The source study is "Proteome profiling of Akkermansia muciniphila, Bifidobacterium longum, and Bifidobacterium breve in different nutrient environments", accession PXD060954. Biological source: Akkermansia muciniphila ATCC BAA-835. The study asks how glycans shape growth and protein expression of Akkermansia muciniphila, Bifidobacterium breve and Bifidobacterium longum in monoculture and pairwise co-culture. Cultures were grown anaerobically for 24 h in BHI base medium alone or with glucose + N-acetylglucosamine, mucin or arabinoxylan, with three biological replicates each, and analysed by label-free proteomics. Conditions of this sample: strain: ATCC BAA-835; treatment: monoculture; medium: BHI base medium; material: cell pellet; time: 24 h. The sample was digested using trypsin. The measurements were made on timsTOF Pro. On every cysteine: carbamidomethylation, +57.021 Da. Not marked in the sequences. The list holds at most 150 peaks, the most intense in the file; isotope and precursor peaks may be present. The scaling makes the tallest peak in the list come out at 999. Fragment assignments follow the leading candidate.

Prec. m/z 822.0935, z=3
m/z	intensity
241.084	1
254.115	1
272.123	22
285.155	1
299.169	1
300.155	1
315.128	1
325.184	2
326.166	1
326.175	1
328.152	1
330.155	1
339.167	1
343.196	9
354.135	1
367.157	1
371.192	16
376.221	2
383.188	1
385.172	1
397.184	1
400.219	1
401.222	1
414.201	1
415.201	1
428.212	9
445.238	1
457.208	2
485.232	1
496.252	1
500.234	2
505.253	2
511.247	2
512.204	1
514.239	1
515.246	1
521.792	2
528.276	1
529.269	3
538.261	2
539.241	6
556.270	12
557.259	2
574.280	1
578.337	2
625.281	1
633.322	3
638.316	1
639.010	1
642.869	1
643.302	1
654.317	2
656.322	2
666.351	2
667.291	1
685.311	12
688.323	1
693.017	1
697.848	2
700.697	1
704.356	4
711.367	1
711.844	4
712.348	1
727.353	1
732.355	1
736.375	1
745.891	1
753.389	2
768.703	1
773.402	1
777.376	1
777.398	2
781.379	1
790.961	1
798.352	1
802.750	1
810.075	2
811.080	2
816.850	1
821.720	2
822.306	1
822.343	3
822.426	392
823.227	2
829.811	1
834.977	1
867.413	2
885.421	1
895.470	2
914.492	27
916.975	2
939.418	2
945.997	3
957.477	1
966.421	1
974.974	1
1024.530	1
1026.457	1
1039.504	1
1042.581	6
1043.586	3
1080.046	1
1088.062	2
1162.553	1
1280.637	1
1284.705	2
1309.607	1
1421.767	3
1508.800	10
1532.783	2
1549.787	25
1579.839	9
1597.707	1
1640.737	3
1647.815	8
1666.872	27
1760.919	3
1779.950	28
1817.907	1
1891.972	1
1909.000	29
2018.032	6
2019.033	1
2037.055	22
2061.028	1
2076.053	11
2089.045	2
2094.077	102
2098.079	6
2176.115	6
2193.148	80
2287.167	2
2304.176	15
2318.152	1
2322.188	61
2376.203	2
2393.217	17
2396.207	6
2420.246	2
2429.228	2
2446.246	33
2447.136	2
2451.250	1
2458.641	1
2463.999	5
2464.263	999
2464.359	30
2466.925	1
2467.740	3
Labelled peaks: 254.115: b3-H2O | 272.123: b3 | 285.155: internal-VGQ | 300.155: internal-AEV | 315.128: internal-GQE | 343.196: a4 | 371.192: b4 | 376.221: y3 | 400.219: y7-H2O++ | 414.201: internal-EVGQ | 428.212: b5 | 521.792: y9++ | 528.276: a6 | 538.261: b6-H2O | 539.241: b6-NH3 | 556.270: b6 | 578.337: y10++ | 633.322: y5 | 685.311: b7 | 704.356: y6 | 711.844: b14++ | 712.348: b14++ M+1 | 867.413: b9-H2O | 885.421: b9 | 914.492: y8 | 945.997: y17-H2O++ | 1042.581: y9 | 1043.586: y9 M+1 | 1088.062: y20-H2O++ | 1162.553: b12-H2O | 1284.705: y11 | 1309.607: b13 | 1421.767: y12 | 1508.800: y13 | 1579.839: y14 | 1647.815: b16 | 1666.872: y15 | 1760.919: b17 | 1779.950: y16 | 1891.972: y17-NH3 | 1909.000: y17 | 2037.055: y18 | 2076.053: y19-H2O | 2089.045: b20 | 2094.077: y19 | 2176.115: y20-NH3 | 2193.148: y20 | 2304.176: y21-H2O | 2318.152: b22 | 2322.188: y21 | 2376.203: y22-NH3 | 2393.217: y22 | 2464.263: p
Candidate: AAEVGQELSASHELKPIAQETQK (good, 90%)
Modified residues: none
Elemental formula: C105H174N30O38
Precursor mass error: -0.8 ppm
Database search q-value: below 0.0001